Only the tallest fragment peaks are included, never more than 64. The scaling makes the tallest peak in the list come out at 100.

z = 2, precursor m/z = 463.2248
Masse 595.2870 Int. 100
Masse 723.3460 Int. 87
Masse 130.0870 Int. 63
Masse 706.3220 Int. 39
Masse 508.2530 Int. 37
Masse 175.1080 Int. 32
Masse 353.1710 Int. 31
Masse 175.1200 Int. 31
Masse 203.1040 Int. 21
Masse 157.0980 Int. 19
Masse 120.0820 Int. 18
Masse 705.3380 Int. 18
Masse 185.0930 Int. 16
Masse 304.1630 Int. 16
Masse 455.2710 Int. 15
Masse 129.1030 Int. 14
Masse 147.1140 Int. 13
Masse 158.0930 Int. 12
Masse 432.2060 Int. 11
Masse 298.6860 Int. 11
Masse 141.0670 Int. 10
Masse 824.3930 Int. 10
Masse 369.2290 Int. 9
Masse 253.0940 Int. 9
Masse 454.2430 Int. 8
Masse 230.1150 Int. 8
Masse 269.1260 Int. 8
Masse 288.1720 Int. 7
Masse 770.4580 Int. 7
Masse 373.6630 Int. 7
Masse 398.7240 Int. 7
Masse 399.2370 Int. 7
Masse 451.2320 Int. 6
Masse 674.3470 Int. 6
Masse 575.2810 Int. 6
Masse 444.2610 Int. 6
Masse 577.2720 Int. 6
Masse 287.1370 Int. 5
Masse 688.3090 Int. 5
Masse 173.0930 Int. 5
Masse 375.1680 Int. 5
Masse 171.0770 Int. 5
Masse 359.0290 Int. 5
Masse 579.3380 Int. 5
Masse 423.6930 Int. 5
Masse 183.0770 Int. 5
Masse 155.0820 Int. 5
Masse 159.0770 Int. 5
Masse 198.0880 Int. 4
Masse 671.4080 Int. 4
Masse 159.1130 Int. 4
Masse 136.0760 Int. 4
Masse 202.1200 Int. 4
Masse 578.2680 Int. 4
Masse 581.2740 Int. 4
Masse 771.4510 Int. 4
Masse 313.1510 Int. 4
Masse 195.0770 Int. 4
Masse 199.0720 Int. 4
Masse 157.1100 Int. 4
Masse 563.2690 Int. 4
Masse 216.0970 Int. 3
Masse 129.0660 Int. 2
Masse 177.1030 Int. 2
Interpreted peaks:
y1+: 175.1200
y2+: 304.1630
y3+: 451.2320
y4+: 508.2530
y5+: 595.2870
y6+: 723.3460
y7+: 824.3930
b2+: 203.1040
y1-H2O+: 157.1100
y1-NH3+: 158.0930
y2-NH3+: 287.1370
y5-H2O+: 577.2720
y6-H2O+: 705.3380
y6-NH3+: 706.3220
y6-H2O++: 353.1710
b2-H2O+: 185.0930
b3-H2O+: 313.1510
a2+: 175.1080
internal QS-H2O: 198.0880
internal TQ-CO: 202.1200
internal QS: 216.0970
internal TQ: 230.1150
Imm-F: 120.0820
Best match: TTQSGFER (prob. 0.99)
PTMs: none; Calculated mass: 924.4301 Da; Intensity explained: 61%; Bond coverage: 7 of 7; Order not shown by the fragments: none

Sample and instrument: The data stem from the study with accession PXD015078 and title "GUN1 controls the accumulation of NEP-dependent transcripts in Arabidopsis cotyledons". Sample: Arabidopsis thaliana. Sample details: strain: Col-0; genotype: wild type; material: seedlings (cotyledons); treatment: lincomycin; time: 6 days after sowing; extract: soluble protein fraction. The peptides come from proteins digested with trypsin. The spectra were recorded on Q Exactive.